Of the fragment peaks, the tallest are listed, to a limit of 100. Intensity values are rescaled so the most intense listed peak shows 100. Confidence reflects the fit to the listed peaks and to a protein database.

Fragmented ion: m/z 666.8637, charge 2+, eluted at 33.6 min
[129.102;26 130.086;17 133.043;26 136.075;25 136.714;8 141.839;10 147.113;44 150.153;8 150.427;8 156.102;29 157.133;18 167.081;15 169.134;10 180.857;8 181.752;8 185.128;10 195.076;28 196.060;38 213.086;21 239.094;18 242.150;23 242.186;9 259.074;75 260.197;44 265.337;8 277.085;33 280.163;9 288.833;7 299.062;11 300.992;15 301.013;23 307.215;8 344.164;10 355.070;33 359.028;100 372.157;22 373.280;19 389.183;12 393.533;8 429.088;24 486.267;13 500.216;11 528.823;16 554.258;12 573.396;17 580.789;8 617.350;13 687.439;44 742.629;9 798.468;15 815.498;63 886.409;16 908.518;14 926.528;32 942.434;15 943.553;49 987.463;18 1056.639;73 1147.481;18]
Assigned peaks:
129.102  y1-H2O
130.086  y1-NH3
147.113  y1
213.086  b2-CH4SO
242.150  int(LQ)
242.186  y2-H2O
259.074  b2-H2O
260.197  y2
277.085  b2
372.157  b3-H2O
373.280  y3
389.183  int(M[Oxidation]LQ)
500.216  b4-H2O
528.823  y8++
573.396  y4
687.439  y5
798.468  y6-NH3
815.498  y6
926.528  y7-NH3
942.434  b7-H2O
943.553  y7
1056.639  y8
Interpretation: EM[Oxidation]LQQNK[Lactyl]ILK (0.90)
PTMs: oxidation on M2 and lactylation on K7 | Calculated monoisotopic mass: 1331.7119 Da | Precursor error: +0.7 ppm | Matched intensity: 51% | Bond coverage: 8 of 9 | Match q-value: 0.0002

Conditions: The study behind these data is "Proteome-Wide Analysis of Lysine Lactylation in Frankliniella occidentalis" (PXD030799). Taxonomy: Frankliniella sp. BIOUG14947-G11. Recorded for this sample: material: whole insect; extract: anti-lactyllysine immunoaffinity enrichment. Proteins were cut into peptides with trypsin. Instrument: Q Exactive HF; fragmentation: HCD.